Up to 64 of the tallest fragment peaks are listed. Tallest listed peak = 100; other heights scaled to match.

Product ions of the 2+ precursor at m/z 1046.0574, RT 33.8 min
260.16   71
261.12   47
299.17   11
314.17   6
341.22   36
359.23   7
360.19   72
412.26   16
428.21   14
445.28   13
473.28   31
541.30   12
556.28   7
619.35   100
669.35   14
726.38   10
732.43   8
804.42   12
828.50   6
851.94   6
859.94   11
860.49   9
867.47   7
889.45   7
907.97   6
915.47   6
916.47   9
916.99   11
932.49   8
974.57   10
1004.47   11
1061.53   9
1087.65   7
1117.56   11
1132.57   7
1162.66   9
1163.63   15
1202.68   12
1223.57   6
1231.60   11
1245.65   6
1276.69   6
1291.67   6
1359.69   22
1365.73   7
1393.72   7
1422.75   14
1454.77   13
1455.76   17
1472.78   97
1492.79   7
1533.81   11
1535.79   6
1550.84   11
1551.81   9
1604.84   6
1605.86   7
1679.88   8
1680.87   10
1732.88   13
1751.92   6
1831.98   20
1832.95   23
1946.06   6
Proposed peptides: {"INLAEQGYDLNKIPYVIQ": "very strong, 99%"}
Modifications: none | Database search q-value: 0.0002 | Observed mass: 2090.100 Da | Peptide ends: one end was not made by the enzyme
Annotated peaks: 260.16 = y2, 261.12 = internal PY, 299.17 = internal NLA, 314.17 = internal LAE, 341.22 = b3, 359.23 = y3, 360.19 = internal PYV, 412.26 = b4, 428.21 = internal NLAE, 473.28 = internal IPYV, 541.30 = b5, 619.35 = y5, 669.35 = b6, 726.38 = b7, 732.43 = y6, 889.45 = b8, 907.97 = b16-NH3^2, 916.47 = b16^2, 932.49 = y16^2, 974.57 = y8, 1004.47 = b9, 1087.65 = y9, 1117.56 = b10, 1202.68 = y10, 1231.60 = b11, 1359.69 = b12, 1365.73 = y11, 1422.75 = y12, 1454.77 = b13-H2O, 1455.76 = b13-NH3, 1472.78 = b13, 1533.81 = y13-NH3, 1550.84 = y13, 1551.81 = b14-H2O, 1679.88 = y14, 1732.88 = b15, 1831.98 = b16

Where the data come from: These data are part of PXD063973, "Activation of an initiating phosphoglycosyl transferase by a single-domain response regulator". Species sampled: Myxococcus xanthus DK 1622. The sample: strain: DK1622 background; material: cells. Peptides were generated by digestion with trypsin. Mass spectrometer: Orbitrap Exploris 480. Fragmentation method: HCD.